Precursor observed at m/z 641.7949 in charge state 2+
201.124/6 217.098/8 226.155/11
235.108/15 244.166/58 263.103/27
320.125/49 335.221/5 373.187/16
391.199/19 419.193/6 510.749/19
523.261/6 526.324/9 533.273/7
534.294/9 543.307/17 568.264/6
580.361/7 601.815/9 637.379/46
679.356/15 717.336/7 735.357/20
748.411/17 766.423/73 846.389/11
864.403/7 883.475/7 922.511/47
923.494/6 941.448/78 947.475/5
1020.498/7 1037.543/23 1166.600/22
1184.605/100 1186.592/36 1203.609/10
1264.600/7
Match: FDGVEGPRT(ph)PK - 0.99
Elemental formula: C53H84N15O20P | Monoisotopic mass: 1281.5755 Da | Error: -0.2 ppm | Protein match: La-related protein 1 (LARP1, Q6PKG0) | Position in protein: 368-378 | Species: Homo sapiens
Assigned peaks: y2+ 244.166, y6+ 735.357, y7+ 864.403, y9+ 1020.498, y9++ 510.749, y10++ 568.264, b2+ 263.103, b3+ 320.125, b4+ 419.193, y2-H2O+ 226.155, y5-H3PO4+ 580.361, y6-H3PO4+ 637.379, y7-H3PO4+ 766.423, y7-H2O+ 846.389, y9-H3PO4+ 922.511, y10-H3PO4+ 1037.543, b9-H3PO4+ 941.448, a2+ 235.108, a4+ 391.199

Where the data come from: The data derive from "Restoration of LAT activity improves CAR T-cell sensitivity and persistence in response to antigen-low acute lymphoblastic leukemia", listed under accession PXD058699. Organism(s): Homo sapiens. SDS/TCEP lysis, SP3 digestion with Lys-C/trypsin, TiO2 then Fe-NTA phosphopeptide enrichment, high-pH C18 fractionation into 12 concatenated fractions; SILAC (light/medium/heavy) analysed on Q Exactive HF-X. The protease here was trypsin. Instrument | Q Exactive HF-X. Fragment peaks have been charge-reduced to 1+ wherever their charge could be determined.